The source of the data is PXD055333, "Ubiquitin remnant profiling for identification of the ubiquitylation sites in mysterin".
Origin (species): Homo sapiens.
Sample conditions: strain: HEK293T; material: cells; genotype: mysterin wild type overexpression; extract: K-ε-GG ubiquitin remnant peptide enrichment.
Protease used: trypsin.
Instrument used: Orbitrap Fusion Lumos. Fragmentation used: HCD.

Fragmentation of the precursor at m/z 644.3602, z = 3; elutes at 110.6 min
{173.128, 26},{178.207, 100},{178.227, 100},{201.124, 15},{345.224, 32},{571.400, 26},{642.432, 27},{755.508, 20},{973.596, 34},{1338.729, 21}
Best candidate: SLDIDTAK(gg)SMLALLLGR
Certainty: 90%
Close rivals: nothing close
Modifications: a diglycine remnant of ubiquitin on K8; Molecular formula: C83H147N23O27S; Cleavages seen: 6 of 16; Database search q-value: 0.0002; Protein: DCN1-like protein 5 (DCUN1D5, Q9BTE7); Protein's organism: Homo sapiens; Measured neutral mass: 1930.059 Da; Order taken from the database: S1-L2, D3-K8, S9-M10, L15-R17
Peak assignments: a2 173.128; b2 201.124; y3 345.224; y5 571.400; y6 642.432; y7 755.508; y9 973.596